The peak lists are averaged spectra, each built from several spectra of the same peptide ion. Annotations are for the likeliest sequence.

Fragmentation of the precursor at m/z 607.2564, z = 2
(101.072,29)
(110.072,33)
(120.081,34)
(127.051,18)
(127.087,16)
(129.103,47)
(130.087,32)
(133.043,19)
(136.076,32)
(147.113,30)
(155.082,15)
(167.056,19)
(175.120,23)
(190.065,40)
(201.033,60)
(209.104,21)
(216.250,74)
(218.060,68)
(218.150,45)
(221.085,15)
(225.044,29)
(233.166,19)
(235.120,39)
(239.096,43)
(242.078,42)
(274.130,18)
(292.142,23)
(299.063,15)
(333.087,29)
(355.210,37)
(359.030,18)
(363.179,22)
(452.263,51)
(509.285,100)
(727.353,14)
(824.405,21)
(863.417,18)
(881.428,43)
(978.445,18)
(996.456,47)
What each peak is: 147.113 y1 +K; 218.150 y2 +A; 355.210 y3 +H; 452.263 y4 +P; 509.285 y5 +G; 727.353 y6 +W[+31.9898]; 824.405 y7 +P; 881.428 y8 +G; 996.456 y9 +D; 218.060 b2 +GC[+57.0215]; 333.087 b3 +D; 129.103 y1-H2O; 130.087 y1-NH3; 978.445 y9-H2O; 190.065 a2; 127.087 int GP-CO; 155.082 int GP; 209.104 int HA; 235.120 int PH; 292.142 int GPH; 363.179 int GPHA; 110.072 Imm-H; 133.043 Imm-C(cam)
Best candidate: GC[+57.0215]DGPW[+31.9898]GPHAK
Est. probability: 0.99
Other candidates: none close
PTMs: carbamidomethylation on C2 and dioxidation on W6
Chemical formula: C51H72N16O17S
Calculated mass: 1212.4982 Da
Intensity explained: 62%
Protein: Succinate dehydrogenase flavoprotein subunit (sdhA, P0AC41)
Position in protein: 302-312
Species: Escherichia coli
Order taken from the database: G1-C2

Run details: The origin of the sample is Escherichia coli. Precursors were fragmented using HCD.